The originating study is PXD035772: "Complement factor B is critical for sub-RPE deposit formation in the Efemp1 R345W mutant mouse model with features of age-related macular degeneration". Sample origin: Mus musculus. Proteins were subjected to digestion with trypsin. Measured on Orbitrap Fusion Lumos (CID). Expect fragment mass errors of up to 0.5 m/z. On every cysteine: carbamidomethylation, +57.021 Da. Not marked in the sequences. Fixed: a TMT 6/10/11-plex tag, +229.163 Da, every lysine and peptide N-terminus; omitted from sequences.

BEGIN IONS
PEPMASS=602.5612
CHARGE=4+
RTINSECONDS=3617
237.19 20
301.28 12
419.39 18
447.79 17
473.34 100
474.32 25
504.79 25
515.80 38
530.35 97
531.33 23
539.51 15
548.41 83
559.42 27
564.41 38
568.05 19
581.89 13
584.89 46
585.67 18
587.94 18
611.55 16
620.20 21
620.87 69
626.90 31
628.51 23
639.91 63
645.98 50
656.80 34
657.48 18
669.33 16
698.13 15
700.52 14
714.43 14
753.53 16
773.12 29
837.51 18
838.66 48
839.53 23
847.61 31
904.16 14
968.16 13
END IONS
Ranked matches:
1. DGPP[+15.9949]GPAGNSGSP[+15.9949]GNP[+15.9949]GIAGPK (35%)
2. something unlisted (65%)
Precursor neutral mass: 2406.216 Da
What each peak is: y2(2+) = 237.19, y4(2+) = 301.28, y2 = 473.34, y2 iso1 = 474.32, y3 = 530.35, y3 iso1 = 531.33, b11-H2O(2+) = 568.05, y10(2+) = 584.89, b12-H2O(2+) = 611.55, b12(2+) = 620.20, y11(2+) = 628.51, y12(2+) = 656.80, b5 = 669.33, y13(2+) = 700.52, y5 = 714.43, y6-H2O or b15-H2O(2+) = 753.53, b7 = 837.51, b17-H2O(2+) = 838.66, b17(2+) = 847.61, b18(2+) = 904.16, b20(2+) = 968.16